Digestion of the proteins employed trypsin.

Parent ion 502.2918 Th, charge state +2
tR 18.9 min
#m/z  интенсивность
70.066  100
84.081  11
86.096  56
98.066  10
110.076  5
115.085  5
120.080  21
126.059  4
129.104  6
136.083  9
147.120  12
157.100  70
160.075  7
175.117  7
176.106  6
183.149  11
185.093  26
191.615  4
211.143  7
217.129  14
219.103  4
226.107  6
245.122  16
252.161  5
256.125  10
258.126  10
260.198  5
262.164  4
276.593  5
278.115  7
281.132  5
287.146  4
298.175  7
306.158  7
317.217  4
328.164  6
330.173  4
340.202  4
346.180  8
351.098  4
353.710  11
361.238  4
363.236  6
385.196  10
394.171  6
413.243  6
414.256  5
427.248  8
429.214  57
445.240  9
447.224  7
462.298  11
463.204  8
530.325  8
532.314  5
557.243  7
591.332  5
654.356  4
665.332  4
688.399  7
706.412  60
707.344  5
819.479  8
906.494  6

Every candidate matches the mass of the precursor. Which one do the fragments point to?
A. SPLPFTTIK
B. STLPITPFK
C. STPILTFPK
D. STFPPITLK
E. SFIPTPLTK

A, peptide SPLPFTTIK.

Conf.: 0.99
Explained peaks: 70.066 is Imm-P | 84.081 is Imm-K-NH3 | 86.096 is Imm-L/I | 120.080 is Imm-F | 129.104 is y1-H2O | 157.100 is a2 | 183.149 is int. PL-CO | 185.093 is b2 | 211.143 is int. PL | 260.198 is y2 | 298.175 is b3 | 328.164 is int. PFT-H2O | 346.180 is int. PFT | 353.710 is y6++ | 361.238 is y3 | 447.224 is int. PFTT | 462.298 is y4 | 591.332 is y5-H2O | 688.399 is y6-H2O | 706.412 is y6 | 819.479 is y7